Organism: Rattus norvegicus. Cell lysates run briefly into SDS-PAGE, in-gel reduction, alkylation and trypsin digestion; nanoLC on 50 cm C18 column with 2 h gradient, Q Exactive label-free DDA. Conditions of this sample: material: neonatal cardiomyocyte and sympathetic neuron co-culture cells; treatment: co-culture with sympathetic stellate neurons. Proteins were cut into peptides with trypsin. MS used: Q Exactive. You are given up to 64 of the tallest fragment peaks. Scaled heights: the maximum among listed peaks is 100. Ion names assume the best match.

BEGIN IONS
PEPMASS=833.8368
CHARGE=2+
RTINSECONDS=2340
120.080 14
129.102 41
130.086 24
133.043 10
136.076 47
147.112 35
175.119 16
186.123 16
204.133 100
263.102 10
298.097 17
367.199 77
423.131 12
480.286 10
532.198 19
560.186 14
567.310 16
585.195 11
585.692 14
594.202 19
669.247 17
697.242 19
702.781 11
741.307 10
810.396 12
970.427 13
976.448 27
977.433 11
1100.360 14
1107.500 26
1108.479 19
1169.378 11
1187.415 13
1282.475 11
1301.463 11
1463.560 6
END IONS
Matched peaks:
m/z 147.112: y1 +K
m/z 204.133: y2 +G
m/z 367.199: y3 +Y
m/z 480.286: y4 +L
m/z 567.310: y5 +S
m/z 810.396: y7 +NE
m/z 970.427: y8 +C(cam)
m/z 1107.500: y9 +H
m/z 702.781: y11++ +C(cam)H
m/z 263.102: b2 +FD
m/z 423.131: b3 +C(cam)
m/z 560.186: b4 +H
m/z 697.242: b5 +H
m/z 1100.360: b8 +C(cam)NE
m/z 594.202: b9++ +S
m/z 1463.560: b11 +LY
m/z 129.102: y1-H2O
m/z 130.086: y1-NH3
m/z 186.123: y2-H2O
m/z 1169.378: b9-H2O
m/z 585.195: b9-H2O++
m/z 585.692: b9-NH3++
m/z 1282.475: b10-H2O
m/z 532.198: a4
m/z 298.097: int(C(cam)H)
m/z 120.080: imm F
m/z 133.043: imm C(cam)
m/z 136.076: imm Y
Call: FDC(cam)HHC(cam)NESLYGK (very strong, 99%)
Modified residues: carbamidomethylation on C3 and carbamidomethylation on C6 | Mass error: -4.4 ppm | Intensity explained: 84% | Backbone bonds with an ion: 10 of 12 | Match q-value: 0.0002 | Protein match: Four and a half LIM domains protein 2 (Fhl2, O35115) | Taxon: Rattus norvegicus | Precursor neutral mass: 1665.659 Da